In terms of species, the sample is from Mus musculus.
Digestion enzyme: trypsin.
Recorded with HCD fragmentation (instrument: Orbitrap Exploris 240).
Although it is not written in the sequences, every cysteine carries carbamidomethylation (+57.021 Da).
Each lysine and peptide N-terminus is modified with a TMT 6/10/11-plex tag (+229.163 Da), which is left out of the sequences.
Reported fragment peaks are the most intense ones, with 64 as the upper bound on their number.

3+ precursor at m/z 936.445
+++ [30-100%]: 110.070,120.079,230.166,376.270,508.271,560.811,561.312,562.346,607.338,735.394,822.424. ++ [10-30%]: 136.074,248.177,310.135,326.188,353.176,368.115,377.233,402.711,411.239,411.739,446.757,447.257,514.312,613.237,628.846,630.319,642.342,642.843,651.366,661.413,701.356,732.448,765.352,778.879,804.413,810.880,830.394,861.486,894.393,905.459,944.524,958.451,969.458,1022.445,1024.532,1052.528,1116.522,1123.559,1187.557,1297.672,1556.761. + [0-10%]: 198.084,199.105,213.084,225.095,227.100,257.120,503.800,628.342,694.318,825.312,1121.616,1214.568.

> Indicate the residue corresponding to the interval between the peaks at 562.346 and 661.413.
Gap 99.067: valine (V), residue mass 99.068.

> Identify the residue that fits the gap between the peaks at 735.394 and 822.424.
The gap is 87.030, which matches serine (S), residue mass 87.032.

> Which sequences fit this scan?
FMVQSM(ox)FAPPDTSDM(ox)EAVWK, 0.99

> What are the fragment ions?
562.346: y2; 376.270: y1; 607.338: b3; 230.166: cleaved tag; 120.079: Imm-F; 735.394: b4; 508.271: b2; 822.424: b5; 661.413: y3; 969.458: b6; 732.448: y4; 804.413: b5-H2O; 905.459: b6-CH4SO; 778.879: y12-CH4SO(2+); 1052.528: b7-CH4SO; 1116.522: b7; 1187.557: b8; 613.237: internal PPDTSD; 944.524: y6-CH4SO; 1123.559: b8-CH4SO; 810.880: y12(2+); 1556.761: y12-CH4SO; 377.233: b1; 310.135: internal PPD; 861.486: y5; 213.084: internal PD

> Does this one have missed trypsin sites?
Zero.

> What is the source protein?
Vesicle-associated membrane protein-associated protein B (Vapb, Q9QY76), residues 88 to 107.